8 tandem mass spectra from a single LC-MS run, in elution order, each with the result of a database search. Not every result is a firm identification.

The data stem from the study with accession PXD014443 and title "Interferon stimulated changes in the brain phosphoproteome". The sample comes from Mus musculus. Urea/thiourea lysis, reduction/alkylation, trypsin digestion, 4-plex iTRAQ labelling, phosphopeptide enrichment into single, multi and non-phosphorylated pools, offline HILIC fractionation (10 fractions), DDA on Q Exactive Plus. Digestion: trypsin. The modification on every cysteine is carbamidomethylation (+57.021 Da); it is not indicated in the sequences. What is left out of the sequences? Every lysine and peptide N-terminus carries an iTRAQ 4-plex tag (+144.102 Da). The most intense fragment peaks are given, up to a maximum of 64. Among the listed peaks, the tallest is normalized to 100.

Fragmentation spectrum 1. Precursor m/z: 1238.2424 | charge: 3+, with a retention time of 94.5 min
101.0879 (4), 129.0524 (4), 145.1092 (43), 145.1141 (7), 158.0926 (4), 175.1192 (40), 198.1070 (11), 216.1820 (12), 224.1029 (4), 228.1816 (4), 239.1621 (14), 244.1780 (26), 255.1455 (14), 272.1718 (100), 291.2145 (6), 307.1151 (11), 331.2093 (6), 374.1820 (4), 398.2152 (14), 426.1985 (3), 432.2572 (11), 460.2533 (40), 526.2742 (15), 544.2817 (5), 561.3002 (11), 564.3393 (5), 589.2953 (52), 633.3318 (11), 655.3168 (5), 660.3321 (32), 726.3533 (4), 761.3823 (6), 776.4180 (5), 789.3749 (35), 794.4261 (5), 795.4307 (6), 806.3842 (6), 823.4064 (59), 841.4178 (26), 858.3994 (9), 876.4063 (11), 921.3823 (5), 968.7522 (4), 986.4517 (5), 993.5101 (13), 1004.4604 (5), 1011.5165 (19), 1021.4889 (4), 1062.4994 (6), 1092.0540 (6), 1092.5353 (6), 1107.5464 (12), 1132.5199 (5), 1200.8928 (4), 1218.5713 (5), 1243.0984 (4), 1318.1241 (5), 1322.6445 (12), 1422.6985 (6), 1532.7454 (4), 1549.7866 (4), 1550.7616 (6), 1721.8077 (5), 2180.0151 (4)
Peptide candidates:
#1 VSEEAESQQWDTSKGDQVSQNGLPAEQGS[Phospho]PR | firm, 99%
Molecular formula: C145[13C]6H239N44[15N]2O61P
Fragment matches:
ion	m/z
tag ion	145.1092
y_1-NH3	158.0926
y_1	175.1192
a_1	216.1820
b_1	244.1780
y_2-NH3	255.1455
y_2	272.1718
b_2	331.2093
y_4-H3PO4	398.2152
PAEQ internal	426.1985
a_3	432.2572
b_3	460.2533
y_5-H3PO4	526.2742
a_4	561.3002
b_4	589.2953
y_6-H3PO4	655.3168
b_5	660.3321
y_7-H3PO4	726.3533
a_6	761.3823
b_6	789.3749
y_8-H3PO4	823.4064
b_7-H2O	858.3994
b_7	876.4063
y_8	921.3823
b_8-H2O	986.4517
y_10-H3PO4	993.5101
b_8	1004.4604
y_11-H3PO4	1107.5464
b_9	1132.5199
y_13-H3PO4	1322.6445
y_17-H3PO4	1721.8077

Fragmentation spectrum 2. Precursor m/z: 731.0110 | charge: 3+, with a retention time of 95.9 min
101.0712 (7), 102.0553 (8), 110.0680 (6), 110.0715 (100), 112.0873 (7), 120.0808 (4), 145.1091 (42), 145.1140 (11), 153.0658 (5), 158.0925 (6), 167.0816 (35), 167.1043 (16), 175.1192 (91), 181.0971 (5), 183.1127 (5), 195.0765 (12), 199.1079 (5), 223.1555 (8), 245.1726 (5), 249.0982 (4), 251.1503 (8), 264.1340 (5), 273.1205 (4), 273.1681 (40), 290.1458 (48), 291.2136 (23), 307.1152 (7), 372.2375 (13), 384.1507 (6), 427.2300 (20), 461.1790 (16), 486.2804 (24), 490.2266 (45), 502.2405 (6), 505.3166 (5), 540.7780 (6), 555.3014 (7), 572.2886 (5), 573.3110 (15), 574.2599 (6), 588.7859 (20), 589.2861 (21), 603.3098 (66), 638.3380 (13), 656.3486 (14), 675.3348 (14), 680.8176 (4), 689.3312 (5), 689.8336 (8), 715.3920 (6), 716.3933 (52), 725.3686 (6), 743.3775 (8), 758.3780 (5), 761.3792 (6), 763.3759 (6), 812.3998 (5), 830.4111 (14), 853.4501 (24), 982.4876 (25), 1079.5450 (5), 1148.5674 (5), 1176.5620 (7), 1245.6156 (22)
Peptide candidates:
#1 QVNSTSSPS[Phospho]PEHLLAEDR | fair, 65%
#2 QVNSTSS[Phospho]PSPEHLLAEDR | speculative, 25%
Fragment matches (first sequence):
ion	m/z
immonium Q	101.0712
immonium E	102.0553
immonium H	110.0715
immonium R-NH3	112.0873
tag ion	145.1091
y_1-NH3	158.0925
y_1	175.1192
HL-CO internal	223.1555
a_1	245.1726
HL internal	251.1503
y_2-NH3	273.1205
b_1	273.1681
y_2	290.1458
b_2	372.2375
y_7^2	427.2300
b_3	486.2804
y_4	490.2266
b_4-H2O	555.3014
b_4	573.3110
y_5	603.3098
b_5-H2O	656.3486
b_12-H3PO4^2	689.3312
b_12-H3PO4^2 13C	689.8336
y_6	716.3933
b_6-H2O	743.3775
b_7-H2O	830.4111
y_7	853.4501
y_8	982.4876
y_9	1079.5450
y_10-H3PO4	1148.5674
y_11-H3PO4	1245.6156

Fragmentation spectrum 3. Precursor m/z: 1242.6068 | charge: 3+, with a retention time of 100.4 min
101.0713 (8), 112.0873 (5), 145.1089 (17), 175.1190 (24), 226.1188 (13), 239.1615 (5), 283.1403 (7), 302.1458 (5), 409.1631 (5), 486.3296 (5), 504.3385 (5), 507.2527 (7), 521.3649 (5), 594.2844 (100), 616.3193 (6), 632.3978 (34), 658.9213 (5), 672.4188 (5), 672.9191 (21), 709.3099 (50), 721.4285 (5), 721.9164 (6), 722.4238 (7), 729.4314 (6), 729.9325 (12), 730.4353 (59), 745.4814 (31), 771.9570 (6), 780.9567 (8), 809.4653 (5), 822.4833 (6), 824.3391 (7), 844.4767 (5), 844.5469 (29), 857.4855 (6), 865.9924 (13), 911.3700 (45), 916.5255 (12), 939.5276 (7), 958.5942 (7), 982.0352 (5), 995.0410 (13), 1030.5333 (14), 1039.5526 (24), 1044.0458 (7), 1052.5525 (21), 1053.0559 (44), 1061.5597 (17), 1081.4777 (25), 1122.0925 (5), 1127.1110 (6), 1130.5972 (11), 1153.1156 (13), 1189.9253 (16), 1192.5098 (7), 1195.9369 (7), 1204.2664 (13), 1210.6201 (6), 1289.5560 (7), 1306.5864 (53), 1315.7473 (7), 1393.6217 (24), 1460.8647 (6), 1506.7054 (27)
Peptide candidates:
#1 SKQLVNNKDTT[Phospho]SFEDISPQGISDDSSTGSR | tentative, 40%
#2 SKQLVNNKDTTS[Phospho]FEDISPQGISDDSSTGSR | speculative, 35%
#3 SKQLVNNKDT[Phospho]TSFEDISPQGISDDSSTGSR | speculative, 20%
Fragment matches (first sequence):
ion	m/z
immonium Q	101.0713
immonium R-NH3	112.0873
tag ion	145.1089
y_1	175.1190
PQ internal	226.1188
PQG internal	283.1403
y_3-NH3	302.1458
b_2-H2O	486.3296
b_2	504.3385
y_5	507.2527
y_6	594.2844
NNKD internal	616.3193
b_3	632.3978
b_8^2	672.9191
y_7	709.3099
b_9-H2O^2	721.4285
b_9-NH3^2	721.9164
b_9-NH3^2 13C	722.4238
b_9^2	730.4353
b_4	745.4814
b_10-H2O^2	771.9570
b_10^2	780.9567
b_11-H3PO4^2	822.4833
y_8	824.3391
b_5	844.5469
b_12-H3PO4^2	865.9924
y_9	911.3700
b_13-H3PO4^2	939.5276
b_6	958.5942
b_15-H3PO4^2	1061.5597
y_11	1081.4777
y_12-NH3	1192.5098
y_13-NH3	1289.5560
y_13	1306.5864
y_14	1393.6217
y_15	1506.7054

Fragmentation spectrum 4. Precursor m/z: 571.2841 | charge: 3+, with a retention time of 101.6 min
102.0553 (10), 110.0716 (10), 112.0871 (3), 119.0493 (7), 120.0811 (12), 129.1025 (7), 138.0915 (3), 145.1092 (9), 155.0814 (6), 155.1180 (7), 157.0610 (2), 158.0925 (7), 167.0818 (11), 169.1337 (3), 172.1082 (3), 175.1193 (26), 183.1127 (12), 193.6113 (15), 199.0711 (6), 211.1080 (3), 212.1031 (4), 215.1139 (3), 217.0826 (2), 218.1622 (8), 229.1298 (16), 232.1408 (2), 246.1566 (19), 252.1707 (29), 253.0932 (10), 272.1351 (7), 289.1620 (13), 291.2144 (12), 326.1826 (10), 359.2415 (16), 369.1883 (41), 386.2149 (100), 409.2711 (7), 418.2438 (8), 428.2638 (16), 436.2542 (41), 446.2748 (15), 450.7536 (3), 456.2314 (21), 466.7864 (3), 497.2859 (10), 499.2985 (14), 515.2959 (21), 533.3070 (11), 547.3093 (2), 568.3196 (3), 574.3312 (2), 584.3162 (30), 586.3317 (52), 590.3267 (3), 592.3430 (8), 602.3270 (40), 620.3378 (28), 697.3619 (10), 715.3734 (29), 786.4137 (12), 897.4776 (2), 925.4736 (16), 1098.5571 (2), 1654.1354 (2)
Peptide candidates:
#1 TISSSPS[Phospho]IESLPGGR | good, 90%
#2 TISSS[Phospho]PSIESLPGGR | speculative, 10%
Molecular formula: C66[13C]3H119N19[15N]O28P
Fragment matches (first sequence):
ion	m/z
immonium E	102.0553
immonium R-NH3	112.0871
tag ion	145.1092
PG internal	155.0814
y_1-NH3	158.0925
y_1	175.1193
y_4^2	193.6113
ES-H2O internal	199.0711
PGG internal	212.1031
y_2-NH3	215.1139
ES internal	217.0826
a_1	218.1622
y_2	232.1408
b_1	246.1566
y_3-NH3	272.1351
y_3	289.1620
b_2	359.2415
y_4-NH3	369.1883
y_4	386.2149
b_3-H2O	428.2638
b_3	446.2748
y_5	499.2985
b_4-H2O	515.2959
b_4	533.3070
y_6-H2O	568.3196
y_6	586.3317
a_5	592.3430
b_5-H2O	602.3270
b_5	620.3378
y_7-H2O	697.3619
y_7	715.3734
b_7-H3PO4	786.4137
y_9-H3PO4	897.4776

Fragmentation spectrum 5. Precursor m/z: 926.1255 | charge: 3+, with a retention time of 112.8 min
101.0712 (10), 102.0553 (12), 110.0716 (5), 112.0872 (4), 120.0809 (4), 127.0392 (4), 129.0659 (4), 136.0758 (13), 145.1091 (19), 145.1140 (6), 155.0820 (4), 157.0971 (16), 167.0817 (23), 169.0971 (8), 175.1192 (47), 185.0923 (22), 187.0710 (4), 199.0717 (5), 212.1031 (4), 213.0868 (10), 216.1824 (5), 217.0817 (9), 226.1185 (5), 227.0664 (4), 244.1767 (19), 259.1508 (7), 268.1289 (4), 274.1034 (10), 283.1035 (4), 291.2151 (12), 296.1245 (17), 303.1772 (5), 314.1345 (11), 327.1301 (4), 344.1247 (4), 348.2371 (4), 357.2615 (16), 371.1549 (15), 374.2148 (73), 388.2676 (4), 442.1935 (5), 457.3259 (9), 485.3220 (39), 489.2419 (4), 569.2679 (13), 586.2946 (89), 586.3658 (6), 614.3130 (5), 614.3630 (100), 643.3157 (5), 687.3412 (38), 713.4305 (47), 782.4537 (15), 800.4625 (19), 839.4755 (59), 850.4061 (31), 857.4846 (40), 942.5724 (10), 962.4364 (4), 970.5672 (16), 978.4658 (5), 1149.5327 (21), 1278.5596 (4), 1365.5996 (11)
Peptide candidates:
#1 VIQEVSGLPSEGASEGNQYTPDAQR | firm, 99%
Molecular formula: C114[13C]3H186N33[15N]O44
Fragment matches:
ion	m/z
immonium Q	101.0712
immonium E	102.0553
immonium R-NH3	112.0872
GA internal	129.0659
immonium Y	136.0758
tag ion	145.1091
PS-CO internal	157.0971
PS-H2O internal	167.0817
y_1	175.1192
PS internal	185.0923
EG internal	187.0710
SE-H2O internal	199.0717
PD internal	213.0868
a_1	216.1824
SE internal	217.0817
b_1	244.1767
SEG internal	274.1034
PSE-H2O internal	296.1245
y_2	303.1772
PSE internal	314.1345
b_2	357.2615
PSEG internal	371.1549
y_3	374.2148
PSEGA internal	442.1935
a_3	457.3259
b_3	485.3220
y_4	489.2419
y_5-NH3	569.2679
y_5	586.2946
a_4	586.3658
b_4	614.3630
y_6	687.3412
b_5	713.4305
b_6-H2O	782.4537
b_6	800.4625
b_7-H2O	839.4755
y_7	850.4061
b_7	857.4846
a_8	942.5724
b_8	970.5672
y_8	978.4658
y_10	1149.5327
y_11	1278.5596
y_12	1365.5996

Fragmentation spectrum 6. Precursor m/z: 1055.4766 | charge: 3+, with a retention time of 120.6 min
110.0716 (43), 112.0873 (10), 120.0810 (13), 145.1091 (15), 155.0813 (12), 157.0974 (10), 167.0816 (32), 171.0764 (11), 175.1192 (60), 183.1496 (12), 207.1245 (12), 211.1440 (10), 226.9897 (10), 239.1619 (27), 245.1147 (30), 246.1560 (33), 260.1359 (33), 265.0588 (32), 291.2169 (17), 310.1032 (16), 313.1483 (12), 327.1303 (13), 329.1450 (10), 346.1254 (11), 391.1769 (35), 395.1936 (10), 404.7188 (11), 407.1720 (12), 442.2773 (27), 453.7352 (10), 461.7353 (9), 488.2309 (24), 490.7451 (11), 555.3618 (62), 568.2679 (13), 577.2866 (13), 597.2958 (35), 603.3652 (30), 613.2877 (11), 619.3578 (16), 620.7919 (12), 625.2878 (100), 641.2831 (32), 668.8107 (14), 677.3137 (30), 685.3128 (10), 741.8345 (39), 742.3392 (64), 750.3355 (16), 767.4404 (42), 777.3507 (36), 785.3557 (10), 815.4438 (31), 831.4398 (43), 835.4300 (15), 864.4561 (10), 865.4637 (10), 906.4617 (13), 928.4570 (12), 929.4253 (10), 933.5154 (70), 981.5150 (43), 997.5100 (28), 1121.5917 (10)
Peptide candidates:
#1 DMPHPLAGSSSEEAVGGDSTPS[Phospho]PDLLM[Oxidation]AR | good, 85%
#2 DMPHPLAGSSSEEAVGGDST[Phospho]PSPDLLM[Oxidation]AR | speculative, 10%
Molecular formula: C125[13C]3H207N35[15N]O51PS2
Fragment matches (first sequence):
ion	m/z
immonium H	110.0716
immonium R-NH3	112.0873
tag ion	145.1091
y_1	175.1192
y_2	246.1560
b_1	260.1359
b_4^2	313.1483
VGGD internal	329.1450
SEE internal	346.1254
b_2	391.1769
y_4-CH4SO	442.2773
b_7^2	453.7352
b_3	488.2309
y_5-CH4SO	555.3618
a_4	597.2958
y_5	619.3578
b_4	625.2878
b_12^2	677.3137
b_13^2	741.8345
b_13^2 13C	742.3392
y_7-CH4SO	767.4404
b_14^2	777.3507
y_7	831.4398
b_6	835.4300
b_7	906.4617
y_9-H3PO4	997.5100

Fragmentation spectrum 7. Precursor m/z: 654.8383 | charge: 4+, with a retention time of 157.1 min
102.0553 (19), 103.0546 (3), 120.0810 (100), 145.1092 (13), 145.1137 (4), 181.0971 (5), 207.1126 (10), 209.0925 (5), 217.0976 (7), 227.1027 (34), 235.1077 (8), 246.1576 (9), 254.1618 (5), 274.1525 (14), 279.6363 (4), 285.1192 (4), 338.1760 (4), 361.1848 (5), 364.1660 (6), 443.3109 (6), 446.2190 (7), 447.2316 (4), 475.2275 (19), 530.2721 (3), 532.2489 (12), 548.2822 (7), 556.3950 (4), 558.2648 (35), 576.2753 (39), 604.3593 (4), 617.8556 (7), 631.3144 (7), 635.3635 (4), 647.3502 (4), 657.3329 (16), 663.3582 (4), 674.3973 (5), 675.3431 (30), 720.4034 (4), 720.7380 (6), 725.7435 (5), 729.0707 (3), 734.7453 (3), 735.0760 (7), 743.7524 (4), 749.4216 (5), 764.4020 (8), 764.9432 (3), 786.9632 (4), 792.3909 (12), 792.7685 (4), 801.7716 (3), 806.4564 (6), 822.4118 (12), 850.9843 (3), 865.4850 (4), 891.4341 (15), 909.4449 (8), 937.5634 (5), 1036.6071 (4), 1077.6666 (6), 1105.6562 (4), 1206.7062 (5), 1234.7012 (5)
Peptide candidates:
#1 ESNTVFSFLGLKPRPAS[Phospho]TAEP | tentative, 55%
#2 ESNTVFSFLGLKPRPAST[Phospho]AEP | speculative, 30%
Fragment matches (first sequence):
ion	m/z
immonium E	102.0553
immonium F	120.0810
tag ion	145.1092
FS-CO internal	207.1126
FS-H2O internal	217.0976
y_2-H2O	227.1027
FS internal	235.1077
a_1	246.1576
PR internal	254.1618
b_1	274.1525
b_2	361.1848
GLK internal	443.3109
a_3	447.2316
b_3	475.2275
a_4	548.2822
LGLK internal	556.3950
b_4-H2O	558.2648
b_4	576.2753
a_5	647.3502
b_5-H2O	657.3329
b_5	675.3431
b_12^2	806.4564
b_6	822.4118
b_7-H2O	891.4341
b_7	909.4449

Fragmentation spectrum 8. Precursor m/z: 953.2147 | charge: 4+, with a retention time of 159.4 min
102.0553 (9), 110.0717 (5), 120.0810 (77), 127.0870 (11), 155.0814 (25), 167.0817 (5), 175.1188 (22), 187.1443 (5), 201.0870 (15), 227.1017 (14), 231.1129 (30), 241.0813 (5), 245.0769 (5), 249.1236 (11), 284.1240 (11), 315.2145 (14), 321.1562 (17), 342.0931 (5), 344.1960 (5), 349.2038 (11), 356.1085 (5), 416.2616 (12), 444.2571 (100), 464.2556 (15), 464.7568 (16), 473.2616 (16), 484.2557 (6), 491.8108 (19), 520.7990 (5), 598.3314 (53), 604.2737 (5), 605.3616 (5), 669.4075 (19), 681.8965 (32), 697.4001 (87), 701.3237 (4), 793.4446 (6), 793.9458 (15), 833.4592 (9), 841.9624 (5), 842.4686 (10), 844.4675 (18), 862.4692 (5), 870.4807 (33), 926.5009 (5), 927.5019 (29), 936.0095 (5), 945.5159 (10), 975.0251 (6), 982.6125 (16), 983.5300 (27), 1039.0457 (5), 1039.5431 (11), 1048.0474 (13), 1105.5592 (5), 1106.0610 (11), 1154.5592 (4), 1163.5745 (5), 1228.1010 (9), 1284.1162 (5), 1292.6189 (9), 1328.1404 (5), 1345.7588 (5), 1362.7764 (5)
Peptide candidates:
#1 GLEPGVFTLAEEDDEPEGPPGS[Phospho]PGPEPQTVLLRR | good, 90%
Molecular formula: C161[13C]3H258N42[15N]O59P
Fragment matches:
ion	m/z
immonium E	102.0553
immonium F	120.0810
PG-CO internal	127.0870
PG internal	155.0814
y_1	175.1188
AE internal	201.0870
EP internal	227.1017
FT-H2O internal	231.1129
ED internal	245.0769
FT internal	249.1236
EPG internal	284.1240
b_2	315.2145
a_3	416.2616
b_3	444.2571
y_8^2	491.8108
b_5	598.3314
a_6	669.4075
y_12^2	681.8965
b_6	697.4001
y_15-H3PO4^2	793.4446
y_16-H3PO4^2	841.9624
b_7	844.4675
y_17-H3PO4^2	870.4807
b_8-H2O	927.5019
b_8	945.5159
y_8	982.6125
y_19-H3PO4^2	983.5300
y_20-H3PO4^2	1048.0474
y_21-H3PO4^2	1105.5592
y_21-H3PO4^2 13C	1106.0610
y_21^2	1154.5592
y_12-NH3	1345.7588
y_12	1362.7764